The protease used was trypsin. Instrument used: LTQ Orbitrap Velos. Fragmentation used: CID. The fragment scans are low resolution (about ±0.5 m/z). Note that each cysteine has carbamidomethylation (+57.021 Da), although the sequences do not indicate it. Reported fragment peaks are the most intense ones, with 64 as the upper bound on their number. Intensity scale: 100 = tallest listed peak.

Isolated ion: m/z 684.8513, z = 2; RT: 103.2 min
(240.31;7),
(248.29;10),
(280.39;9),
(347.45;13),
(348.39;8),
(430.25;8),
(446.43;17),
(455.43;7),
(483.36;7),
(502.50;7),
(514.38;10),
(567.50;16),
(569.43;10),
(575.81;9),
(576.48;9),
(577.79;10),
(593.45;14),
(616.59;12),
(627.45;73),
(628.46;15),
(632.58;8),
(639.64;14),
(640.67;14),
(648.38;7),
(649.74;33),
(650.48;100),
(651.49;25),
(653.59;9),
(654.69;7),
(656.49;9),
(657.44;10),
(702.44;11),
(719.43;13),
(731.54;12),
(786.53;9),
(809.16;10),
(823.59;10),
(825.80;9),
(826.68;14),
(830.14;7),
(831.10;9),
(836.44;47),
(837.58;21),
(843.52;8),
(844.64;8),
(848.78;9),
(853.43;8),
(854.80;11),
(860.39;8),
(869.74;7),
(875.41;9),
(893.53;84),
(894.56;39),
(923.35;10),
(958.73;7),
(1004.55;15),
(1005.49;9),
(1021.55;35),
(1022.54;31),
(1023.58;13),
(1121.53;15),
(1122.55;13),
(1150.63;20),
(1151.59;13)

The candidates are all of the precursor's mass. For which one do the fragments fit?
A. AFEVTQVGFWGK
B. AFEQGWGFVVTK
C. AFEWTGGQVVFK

B

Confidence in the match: high
Peak labels:
248.29	y2 +TK
347.45	y3 +V
446.43	y4 +V
593.45	y5 +F
650.48	y6 +G
836.44	y7 +W
893.53	y8 +G
1021.55	y9 +Q
1150.63	y10 +E
575.81	y10^2+
649.74	y11^2+ +F
719.43	b6
923.35	b8 +GF
1121.53	b10 +VV
502.50	y9-H2O^2+
702.44	b6-NH3
1004.55	b9-H2O or y9-NH3
651.49	y6 isotope
837.58	y7 isotope
894.56	y8 isotope
1122.55	b10 isotope
1151.59	y10 isotope